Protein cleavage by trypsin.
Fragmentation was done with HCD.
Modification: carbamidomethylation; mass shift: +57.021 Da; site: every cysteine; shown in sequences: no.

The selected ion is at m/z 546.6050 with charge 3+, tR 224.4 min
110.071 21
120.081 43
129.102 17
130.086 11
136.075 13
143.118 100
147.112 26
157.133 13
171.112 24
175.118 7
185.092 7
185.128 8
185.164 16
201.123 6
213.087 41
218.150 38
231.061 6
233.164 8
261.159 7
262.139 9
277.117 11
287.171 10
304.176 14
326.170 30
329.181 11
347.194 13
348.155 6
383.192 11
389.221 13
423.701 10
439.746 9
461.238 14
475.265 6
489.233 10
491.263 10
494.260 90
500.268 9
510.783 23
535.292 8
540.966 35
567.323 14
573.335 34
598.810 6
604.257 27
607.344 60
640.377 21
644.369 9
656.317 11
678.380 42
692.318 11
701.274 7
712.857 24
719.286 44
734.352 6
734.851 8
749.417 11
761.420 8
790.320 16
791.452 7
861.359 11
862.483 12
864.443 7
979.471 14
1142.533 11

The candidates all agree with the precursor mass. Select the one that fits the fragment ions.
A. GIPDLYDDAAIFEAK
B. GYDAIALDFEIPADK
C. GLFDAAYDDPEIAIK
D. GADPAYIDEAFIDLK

A: GIPDLYDDAAIFEAK.

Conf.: near certain
Interpreted peaks: 120.08 (imm. F), 129.10 (y1-H2O), 130.09 (y1-NH3), 136.08 (imm. Y), 143.12 (a2), 147.11 (y1), 157.13 (internal AI-CO), 171.11 (b2), 185.09 (internal PD-CO), 185.13 (internal AI), 201.12 (y2-NH3), 213.09 (internal PD), 218.15 (y2), 231.06 (internal DD), 233.16 (internal IF-CO), 261.16 (internal IF), 277.12 (internal FE), 304.18 (y5^2), 326.17 (internal IPD), 329.18 (y3-H2O), 347.19 (y3), 348.16 (internal FEA), 383.19 (b4), 461.24 (internal AIFE), 489.23 (internal PDLY), 494.26 (y4), 604.26 (internal PDLYD), 607.34 (y5), 678.38 (y6), 719.29 (internal PDLYDD), 734.35 (y13^2), 734.85 (y13^2 M+1), 749.42 (y7), 864.44 (y8), 979.47 (y9), 1142.53 (y10)